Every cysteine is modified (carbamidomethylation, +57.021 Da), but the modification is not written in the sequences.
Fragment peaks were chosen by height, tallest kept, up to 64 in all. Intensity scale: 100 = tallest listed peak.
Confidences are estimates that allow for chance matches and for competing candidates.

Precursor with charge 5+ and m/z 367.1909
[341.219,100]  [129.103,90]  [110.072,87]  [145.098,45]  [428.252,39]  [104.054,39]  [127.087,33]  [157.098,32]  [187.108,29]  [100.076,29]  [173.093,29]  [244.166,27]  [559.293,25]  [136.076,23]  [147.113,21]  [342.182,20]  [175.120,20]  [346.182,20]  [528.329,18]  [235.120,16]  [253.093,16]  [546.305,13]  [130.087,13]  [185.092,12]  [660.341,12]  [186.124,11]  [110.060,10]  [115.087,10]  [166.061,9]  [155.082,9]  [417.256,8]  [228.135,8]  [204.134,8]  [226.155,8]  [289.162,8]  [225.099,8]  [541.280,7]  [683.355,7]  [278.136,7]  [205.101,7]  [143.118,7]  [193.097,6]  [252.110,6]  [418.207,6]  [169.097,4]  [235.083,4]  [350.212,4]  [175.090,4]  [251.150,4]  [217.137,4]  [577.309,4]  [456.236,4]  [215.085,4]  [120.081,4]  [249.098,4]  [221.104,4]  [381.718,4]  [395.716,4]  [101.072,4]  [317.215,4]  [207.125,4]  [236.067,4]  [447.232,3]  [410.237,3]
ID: DVKPHNVMIDHENRK
Estimated probability: 0.99
Modifications: none
Chemical formula: C77H126N26O24S
Calculated monoisotopic mass: 1830.9159 Da
Precursor mass error: +1.2 ppm
Explained intensity: 38%
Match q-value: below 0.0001
Protein match: Casein kinase II subunit alpha (cka, Q8TG13)
Residues: 149-163
Residues whose order the peaks leave open: D1-H5, I9-D10, N13-R14
Fragment matches:
* 104.05 = immonium M
* 110.07 = immonium H
* 129.10 = y1-H2O
* 130.09 = y1-NH3
* 147.11 = y1
* 187.11 = a2
* 289.16 = b5^2
* 342.18 = y5^2
* 346.18 = b6^2
* 395.72 = b7^2
* 417.26 = y3
* 447.23 = y7-H2O^2
* 456.24 = y7^2
* 546.31 = y4
* 559.29 = b5-H2O
* 577.31 = b5
* 683.36 = y5

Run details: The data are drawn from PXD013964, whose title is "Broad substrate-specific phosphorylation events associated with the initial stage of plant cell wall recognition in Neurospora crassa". Sample organism: Neurospora crassa. The sample: strain: FGSC 2489; genotype: wild type; medium: Vogel's salts, pre-grown on 2% sucrose; treatment: cellobiose; dose: 0.5%; time: 2 minute. Digestion protease: trypsin. MS/MS acquired on Q Exactive.